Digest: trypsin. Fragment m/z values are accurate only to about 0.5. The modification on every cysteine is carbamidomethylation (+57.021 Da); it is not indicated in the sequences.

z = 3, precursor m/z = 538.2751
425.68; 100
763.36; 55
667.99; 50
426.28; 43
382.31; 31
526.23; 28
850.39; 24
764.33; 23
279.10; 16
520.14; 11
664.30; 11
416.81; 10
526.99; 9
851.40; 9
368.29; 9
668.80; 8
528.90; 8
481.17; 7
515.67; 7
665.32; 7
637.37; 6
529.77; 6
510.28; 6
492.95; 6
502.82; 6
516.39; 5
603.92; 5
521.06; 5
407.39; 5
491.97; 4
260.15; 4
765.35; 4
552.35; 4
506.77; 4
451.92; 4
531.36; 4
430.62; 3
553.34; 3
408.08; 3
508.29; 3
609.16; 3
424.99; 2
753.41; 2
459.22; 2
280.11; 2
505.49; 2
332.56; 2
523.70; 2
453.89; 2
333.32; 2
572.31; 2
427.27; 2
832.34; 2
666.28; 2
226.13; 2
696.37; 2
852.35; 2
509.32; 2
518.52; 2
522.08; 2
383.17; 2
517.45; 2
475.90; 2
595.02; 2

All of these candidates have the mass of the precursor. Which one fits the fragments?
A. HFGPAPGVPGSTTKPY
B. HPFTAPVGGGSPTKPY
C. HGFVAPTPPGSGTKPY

A; HFGPAPGVPGSTTKPY. b and y ions matched: 21 for A, 7 for B and 10 for C.

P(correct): 0.99
Ions assigned: 279.10 (y2); 508.29 (y4); 753.41 (y7); 850.39 (y8); 425.68 (y8^2); 552.35 (y11^2); 510.28 (b5); 664.30 (b7); 763.36 (b8); 382.31 (b8^2); 459.22 (b10^2); 502.82 (b11^2); 603.92 (b13^2); 667.99 (b14^2); 416.81 (y8-H2O^2); 764.33 (b8 iso1); 851.40 (y8 iso1)